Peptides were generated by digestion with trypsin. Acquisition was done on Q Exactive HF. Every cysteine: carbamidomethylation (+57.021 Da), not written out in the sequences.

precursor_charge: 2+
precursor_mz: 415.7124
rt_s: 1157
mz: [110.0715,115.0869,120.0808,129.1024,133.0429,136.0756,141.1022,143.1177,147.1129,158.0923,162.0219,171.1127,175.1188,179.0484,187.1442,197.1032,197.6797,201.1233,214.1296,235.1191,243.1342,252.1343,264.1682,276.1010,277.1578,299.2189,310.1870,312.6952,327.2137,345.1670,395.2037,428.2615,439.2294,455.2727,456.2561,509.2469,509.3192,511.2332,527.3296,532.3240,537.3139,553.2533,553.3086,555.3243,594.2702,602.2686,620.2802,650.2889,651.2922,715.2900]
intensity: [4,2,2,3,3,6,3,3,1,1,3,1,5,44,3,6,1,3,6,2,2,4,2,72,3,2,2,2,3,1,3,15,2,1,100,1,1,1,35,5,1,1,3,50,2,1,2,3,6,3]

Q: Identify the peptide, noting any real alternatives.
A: {"GRLEVPC": 0.98}

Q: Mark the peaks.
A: 133.0429 [Imm-C(cam)] | 179.0484 [y1+] | 197.1032 [b2-NH3+] | 214.1296 [b2+] | 243.1342 [int LE] | 276.1010 [y2+] | 299.2189 [a3+] | 310.1870 [b3-NH3+] | 327.2137 [b3+] | 428.2615 [a4+] | 439.2294 [b4-NH3+] | 456.2561 [b4+] | 527.3296 [a5+] | 537.3139 [b5-H2O+] | 555.3243 [b5+]

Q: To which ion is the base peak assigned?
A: What appears at m/z 456.2561 is b4+, namely the first 4 residues (GRLE), charge 1+.

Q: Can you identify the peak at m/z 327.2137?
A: m/z 327.2137 corresponds to b3+, i.e. the first 3 residues (GRL), charge 1+.